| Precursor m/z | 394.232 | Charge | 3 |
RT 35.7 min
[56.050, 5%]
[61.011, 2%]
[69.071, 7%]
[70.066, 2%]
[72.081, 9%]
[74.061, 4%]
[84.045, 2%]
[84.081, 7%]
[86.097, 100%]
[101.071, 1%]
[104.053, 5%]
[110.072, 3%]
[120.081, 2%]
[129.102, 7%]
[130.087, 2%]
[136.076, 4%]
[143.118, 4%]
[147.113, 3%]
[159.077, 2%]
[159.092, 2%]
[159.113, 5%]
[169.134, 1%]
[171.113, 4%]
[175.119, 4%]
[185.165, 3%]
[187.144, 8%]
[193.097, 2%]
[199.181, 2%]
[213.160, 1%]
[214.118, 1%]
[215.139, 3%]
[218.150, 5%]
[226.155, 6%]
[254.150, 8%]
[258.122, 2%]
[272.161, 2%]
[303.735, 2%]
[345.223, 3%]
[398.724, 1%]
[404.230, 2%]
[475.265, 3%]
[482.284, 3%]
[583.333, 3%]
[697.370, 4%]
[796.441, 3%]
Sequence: IGTIVNTHGIR (0.99)
Modifications: none | Elemental formula: C51H89N17O15 | Explained intensity: 68% | Bonds covered: 8 of 10 | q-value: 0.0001 | From protein: Ribosome maturation factor RimM (rimM, A0A3F3H6E1) | Order not shown by the fragments: I1-G2, G9-I10
Fragment annotation: 175.119 (y1 +R) | 345.223 (y3 +GI) | 482.284 (y4 +H) | 583.333 (y5 +T) | 697.370 (y6 +N) | 796.441 (y7 +V) | 398.724 (y7++) | 171.113 (b2 +IG) | 272.161 (b3 +T) | 254.150 (b3-H2O) | 143.118 (a2) | 159.077 (internal GT) | 185.165 (internal IV-CO) | 187.144 (internal TI-CO) | 213.160 (internal IV) | 214.118 (internal VN) | 215.139 (internal TI) | 72.081 (imm V) | 74.061 (imm T) | 86.097 (imm L/I) | 110.072 (imm H)

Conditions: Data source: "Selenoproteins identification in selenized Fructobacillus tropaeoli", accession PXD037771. The sample was obtained from Fructobacillus tropaeoli. Sample conditions: strain: CRL 2034; material: cell-free extract; medium: MRSf; time: 24 h growth; extract: size-exclusion chromatography selenium peak fraction, trypsin digest. The peptides result from digestion with trypsin. Mass spectrometer: Q Exactive HF. Fragmentation method: HCD.